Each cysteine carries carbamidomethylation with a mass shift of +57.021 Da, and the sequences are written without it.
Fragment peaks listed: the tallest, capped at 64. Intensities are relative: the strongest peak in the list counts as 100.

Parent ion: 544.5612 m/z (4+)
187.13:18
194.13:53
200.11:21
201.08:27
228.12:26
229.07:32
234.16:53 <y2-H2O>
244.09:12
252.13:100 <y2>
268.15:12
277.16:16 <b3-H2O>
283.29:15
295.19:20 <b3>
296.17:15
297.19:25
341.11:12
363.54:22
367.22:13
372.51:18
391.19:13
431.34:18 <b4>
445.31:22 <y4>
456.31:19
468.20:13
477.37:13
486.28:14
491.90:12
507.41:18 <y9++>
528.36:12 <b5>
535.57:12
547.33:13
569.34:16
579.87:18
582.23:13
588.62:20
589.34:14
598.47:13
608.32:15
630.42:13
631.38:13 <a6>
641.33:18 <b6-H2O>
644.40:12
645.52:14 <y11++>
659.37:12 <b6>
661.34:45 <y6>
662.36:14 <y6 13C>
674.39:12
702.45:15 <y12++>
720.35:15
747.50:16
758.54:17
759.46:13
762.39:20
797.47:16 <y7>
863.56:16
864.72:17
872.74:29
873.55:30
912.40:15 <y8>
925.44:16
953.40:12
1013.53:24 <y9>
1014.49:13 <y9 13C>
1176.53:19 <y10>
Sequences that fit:
  K[+8.0142]TGK[+8.0142]PMINLYTDK[+8.0142]DTGK[+8.0142]PK[+8.0142] (high)
Modifications: a heavy SILAC label on K1, a heavy SILAC label on K4, a heavy SILAC label on K13, a heavy SILAC label on K17 and a heavy SILAC label on K19; Molecular formula: C64[13C]30H159N15[15N]10O29S; Precursor mass error: -0.4 ppm; Intensity explained: 38%; Neutral mass: 2174.216 Da

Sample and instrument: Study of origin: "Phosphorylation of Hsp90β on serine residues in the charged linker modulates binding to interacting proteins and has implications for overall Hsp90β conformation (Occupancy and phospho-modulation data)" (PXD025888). This one is from Homo sapiens. Run on Orbitrap Fusion. Expect fragment mass errors of up to 0.5 m/z.